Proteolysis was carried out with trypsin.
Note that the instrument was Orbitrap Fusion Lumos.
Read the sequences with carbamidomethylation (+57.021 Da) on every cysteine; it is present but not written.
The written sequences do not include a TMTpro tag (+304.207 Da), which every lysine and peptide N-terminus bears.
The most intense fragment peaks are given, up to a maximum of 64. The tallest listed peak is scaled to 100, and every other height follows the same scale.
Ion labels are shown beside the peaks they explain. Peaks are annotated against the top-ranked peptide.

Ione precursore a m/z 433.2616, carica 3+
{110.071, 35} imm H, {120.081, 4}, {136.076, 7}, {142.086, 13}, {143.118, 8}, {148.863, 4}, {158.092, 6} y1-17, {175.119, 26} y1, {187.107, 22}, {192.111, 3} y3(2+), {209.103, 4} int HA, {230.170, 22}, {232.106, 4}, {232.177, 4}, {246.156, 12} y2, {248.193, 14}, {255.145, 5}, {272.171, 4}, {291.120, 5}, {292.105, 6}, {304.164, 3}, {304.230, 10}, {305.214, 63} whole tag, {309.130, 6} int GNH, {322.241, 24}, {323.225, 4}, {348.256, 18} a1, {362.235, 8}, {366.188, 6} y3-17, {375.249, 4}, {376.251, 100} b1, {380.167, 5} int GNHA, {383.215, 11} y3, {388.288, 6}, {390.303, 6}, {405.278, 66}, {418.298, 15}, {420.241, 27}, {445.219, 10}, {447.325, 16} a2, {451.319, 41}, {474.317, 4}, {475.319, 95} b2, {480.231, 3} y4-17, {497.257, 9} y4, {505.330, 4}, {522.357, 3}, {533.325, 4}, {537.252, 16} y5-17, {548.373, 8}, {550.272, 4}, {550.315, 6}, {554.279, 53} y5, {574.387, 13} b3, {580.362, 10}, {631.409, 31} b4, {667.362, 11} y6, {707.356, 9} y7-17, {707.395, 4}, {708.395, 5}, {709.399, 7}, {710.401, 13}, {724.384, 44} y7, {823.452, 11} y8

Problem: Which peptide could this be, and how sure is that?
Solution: AVVGLGNHAR
Chance of being right: 99%
Not ruled out: n/a

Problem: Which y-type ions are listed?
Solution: y1, y2, y3, y4, y5, y6, y7 and y8.

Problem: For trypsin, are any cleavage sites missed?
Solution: None present.

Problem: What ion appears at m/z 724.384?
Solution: The peak at m/z 724.384 is y7: the last 7 residues (GLGNHAR), charge 1+.

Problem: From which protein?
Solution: FMR1-interacting protein NUFIP1 (Nufip1, Q9QXX8), residues 299 to 308.